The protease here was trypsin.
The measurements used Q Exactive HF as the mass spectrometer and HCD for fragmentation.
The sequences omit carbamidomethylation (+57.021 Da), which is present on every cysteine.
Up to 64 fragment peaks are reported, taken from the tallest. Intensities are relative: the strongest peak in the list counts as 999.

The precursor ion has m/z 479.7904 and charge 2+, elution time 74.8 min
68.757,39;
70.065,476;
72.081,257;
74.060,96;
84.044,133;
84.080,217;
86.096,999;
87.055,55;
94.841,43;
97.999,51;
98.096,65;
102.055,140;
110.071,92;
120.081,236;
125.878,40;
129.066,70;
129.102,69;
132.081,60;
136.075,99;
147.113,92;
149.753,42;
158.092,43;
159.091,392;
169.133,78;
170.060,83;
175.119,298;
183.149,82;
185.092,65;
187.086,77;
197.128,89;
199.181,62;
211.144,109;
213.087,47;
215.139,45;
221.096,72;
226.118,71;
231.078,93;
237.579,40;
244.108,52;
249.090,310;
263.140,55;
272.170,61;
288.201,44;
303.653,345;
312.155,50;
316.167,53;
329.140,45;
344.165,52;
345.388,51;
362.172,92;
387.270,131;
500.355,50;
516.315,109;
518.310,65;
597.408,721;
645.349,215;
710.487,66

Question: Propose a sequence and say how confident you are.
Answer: M[Oxidation]TIPLLVR [very high, 99%]

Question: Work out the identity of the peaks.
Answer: 70.065 -> immonium P, 72.081 -> immonium V, 74.060 -> immonium T, 86.096 -> immonium L/I, 158.092 -> y1-NH3, 175.119 -> y1, 183.149 -> int. IP-CO, 185.092 -> b2-CH4SO, 197.128 -> int. TI-H2O, 211.144 -> int. IP, 215.139 -> int. TI, 221.096 -> a2, 231.078 -> b2-H2O, 249.090 -> b2, 344.165 -> b3-H2O, 362.172 -> b3, 387.270 -> y3, 500.355 -> y4, 597.408 -> y5, 710.487 -> y6

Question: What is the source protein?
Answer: Lon protease homolog 2, peroxisomal (LONP2, Q86WA8, Homo sapiens), residues 213 to 220.

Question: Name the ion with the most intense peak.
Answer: m/z 86.096 is due to immonium L/I, that is, the immonium ion of leucine or isoleucine.